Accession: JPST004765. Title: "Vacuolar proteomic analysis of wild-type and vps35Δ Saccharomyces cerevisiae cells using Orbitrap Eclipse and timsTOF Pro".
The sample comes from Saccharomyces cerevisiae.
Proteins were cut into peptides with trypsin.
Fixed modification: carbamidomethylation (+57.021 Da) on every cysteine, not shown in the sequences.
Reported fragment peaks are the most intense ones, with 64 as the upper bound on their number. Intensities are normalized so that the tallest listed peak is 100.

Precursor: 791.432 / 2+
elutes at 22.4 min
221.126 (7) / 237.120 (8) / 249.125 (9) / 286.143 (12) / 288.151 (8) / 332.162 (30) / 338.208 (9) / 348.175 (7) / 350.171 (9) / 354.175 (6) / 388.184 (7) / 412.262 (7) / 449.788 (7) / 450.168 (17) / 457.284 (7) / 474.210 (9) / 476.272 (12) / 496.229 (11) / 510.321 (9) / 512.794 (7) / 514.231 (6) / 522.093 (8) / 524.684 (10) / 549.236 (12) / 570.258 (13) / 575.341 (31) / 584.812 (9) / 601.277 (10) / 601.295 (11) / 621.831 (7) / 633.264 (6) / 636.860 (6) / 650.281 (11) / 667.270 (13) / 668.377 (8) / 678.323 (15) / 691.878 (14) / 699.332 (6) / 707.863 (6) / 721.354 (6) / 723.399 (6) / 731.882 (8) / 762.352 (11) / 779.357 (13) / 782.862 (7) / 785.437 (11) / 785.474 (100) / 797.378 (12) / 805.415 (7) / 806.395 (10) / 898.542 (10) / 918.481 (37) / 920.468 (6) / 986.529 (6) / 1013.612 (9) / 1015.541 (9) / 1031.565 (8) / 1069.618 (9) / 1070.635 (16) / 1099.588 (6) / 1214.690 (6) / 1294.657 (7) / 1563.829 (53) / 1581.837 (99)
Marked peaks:
221.126: a2
249.125: b2
332.162: b3-H2O
350.171: b3
449.788: y8^2
476.272: y4
570.258: b5
575.341: y5
667.270: b6-NH3
779.357: b7-H2O
785.474: y7
797.378: b7
1069.618: y10
1214.690: y11-H2O
Plausible peptides:
- TFTYGNLPLVDTLK, 99%
Monoisotopic mass: 1580.8450 Da; Intensity explained: 31%; Cleavages seen: 8 of 13; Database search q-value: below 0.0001; From protein: Presequence protease, mitochondrial (CYM1, P32898); Residues: 242-255; Taxon: Saccharomyces cerevisiae; Observed mass: 1580.849 Da; Order not shown by the fragments: T1-F2, P8-L9, D11-K14